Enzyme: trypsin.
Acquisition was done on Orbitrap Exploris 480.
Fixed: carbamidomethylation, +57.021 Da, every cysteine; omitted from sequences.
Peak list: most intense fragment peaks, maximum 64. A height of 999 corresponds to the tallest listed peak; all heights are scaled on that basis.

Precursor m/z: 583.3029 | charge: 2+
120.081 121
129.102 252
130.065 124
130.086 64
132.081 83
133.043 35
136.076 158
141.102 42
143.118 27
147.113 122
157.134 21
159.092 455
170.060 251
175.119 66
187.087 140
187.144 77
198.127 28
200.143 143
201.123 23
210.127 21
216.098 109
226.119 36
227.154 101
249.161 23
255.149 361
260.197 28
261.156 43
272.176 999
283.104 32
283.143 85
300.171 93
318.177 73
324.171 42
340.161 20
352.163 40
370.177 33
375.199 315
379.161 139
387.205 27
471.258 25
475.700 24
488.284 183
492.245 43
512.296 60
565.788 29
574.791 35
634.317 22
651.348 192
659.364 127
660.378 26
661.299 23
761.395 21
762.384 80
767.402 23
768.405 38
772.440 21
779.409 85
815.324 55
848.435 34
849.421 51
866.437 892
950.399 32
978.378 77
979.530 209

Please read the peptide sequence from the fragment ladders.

Precursor at m/z 583.3029 and 2+, hence neutral mass 1164.591 Da.

Start at 19.018 (water plus a proton) and follow the y series from the C-terminus:
y1 147.113: +128.095 = K
y2 261.156: +114.043 = N
y3 318.177: +57.021 = G
y4 375.199: +57.022 = G
y5 488.284: +113.085 = L/I
y6 651.348: +163.064 = Y
y7 779.409: +128.061 = Q
y8 866.437: +87.028 = S
y9 979.530: +113.093 = L/I
The whole peptide (MH+) lies 186.07 above the last y ion, matching W

b series | from N-terminus | start H+ (1.007):
b2 300.171: +299.164 = possibly L/I + W
b3 387.205: +87.034 = S
b? 848.435: +461.230 = residues left unassigned
How far from the last b ion to MH+ minus water? 299.15 = possibly L/I + W

Result: WISQYIGGNK, 1164.593 Da (calculated). Note that the steps do not separate L from I.

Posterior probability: 99%
Marked peaks:
147.113,y1+
261.156,y2+
318.177,y3+
375.199,y4+
488.284,y5+
651.348,y6+
779.409,y7+
866.437,y8+
979.530,y9+
300.171,b2+
387.205,b3+
848.435,b7+
129.102,y1-H2O+
130.086,y1-NH3+
471.258,y5-NH3+
634.317,y6-NH3+
762.384,y7-NH3+
849.421,y8-NH3+
661.299,b5-NH3+
272.176,a2+
574.791,parent-NH3++
201.123,int. IS
216.098,int. SQ
379.161,int. SQY
492.245,int. ISQY
136.076,Y immonium
159.092,W immonium